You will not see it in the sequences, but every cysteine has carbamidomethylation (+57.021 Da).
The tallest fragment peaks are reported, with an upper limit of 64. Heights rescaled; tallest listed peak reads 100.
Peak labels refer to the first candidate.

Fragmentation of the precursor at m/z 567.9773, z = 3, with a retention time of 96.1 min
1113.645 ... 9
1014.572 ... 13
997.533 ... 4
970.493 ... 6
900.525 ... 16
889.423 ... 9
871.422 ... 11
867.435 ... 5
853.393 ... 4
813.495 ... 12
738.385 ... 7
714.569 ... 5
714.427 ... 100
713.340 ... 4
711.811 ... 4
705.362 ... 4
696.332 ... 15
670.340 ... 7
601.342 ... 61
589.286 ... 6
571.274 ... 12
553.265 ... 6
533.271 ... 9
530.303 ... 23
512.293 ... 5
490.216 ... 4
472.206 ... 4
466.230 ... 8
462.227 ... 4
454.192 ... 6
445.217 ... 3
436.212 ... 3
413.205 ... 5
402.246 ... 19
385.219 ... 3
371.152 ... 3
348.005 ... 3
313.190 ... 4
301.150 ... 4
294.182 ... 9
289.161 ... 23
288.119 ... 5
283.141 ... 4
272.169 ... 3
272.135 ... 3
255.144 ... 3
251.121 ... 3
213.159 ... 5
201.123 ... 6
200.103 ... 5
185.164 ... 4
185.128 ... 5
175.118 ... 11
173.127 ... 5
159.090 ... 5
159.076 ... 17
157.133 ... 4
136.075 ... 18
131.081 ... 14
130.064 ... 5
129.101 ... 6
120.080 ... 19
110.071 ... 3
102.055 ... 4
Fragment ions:
- 175.12: y1+ +R
- 289.16: y3+ +GG
- 402.25: y4+ +L
- 530.30: y5+ +Q
- 601.34: y6+ +A
- 714.43: y7+ +L
- 813.50: y8+ +V
- 900.53: y9+ +S
- 1014.57: y10+ +N
- 1113.65: y11+ +V
- 159.08: b2+ +SA
- 288.12: b3+ +E
- 490.22: b5+ +TT
- 589.29: b6+ +V
- 889.42: b9+ +VNS
- 272.14: y3-NH3+
- 385.22: y4-NH3+
- 997.53: y10-NH3+
- 371.15: b4-H2O+
- 472.21: b5-H2O+
- 571.27: b6-H2O+
- 670.34: b7-H2O+
- 871.42: b9-H2O+
- 970.49: b10-H2O+
- 131.08: a2+
- 157.13: int LA-CO
- 173.13: int TV-CO
- 185.13: int LA
- 185.16: int VL-CO
- 200.10: int AQ
- 201.12: int TV
- 213.16: int VL
- 283.14: int VNS-H2O
- 301.15: int VNS
- 102.06: E immonium
Best candidate: SAETTVVNSVLAQLGGR (0.99)
Modified residues: none | Elemental formula: C71H124N22O26 | Precursor error: +2.6 ppm | Share of listed intensity explained: 71% | Bonds covered: 13 of 16 | Species: Toxoplasma gondii | Measured neutral mass: 1700.910 Da | Order not fixed by the main ion series: S1-A2

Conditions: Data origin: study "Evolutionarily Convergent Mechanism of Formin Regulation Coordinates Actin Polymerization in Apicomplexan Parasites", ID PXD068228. Organism: Toxoplasma gondii ME49. Experimental condition: strain: ME49; extract: in-gel tryptic digest. Digestion enzyme: trypsin. These spectra were measured on Orbitrap Eclipse.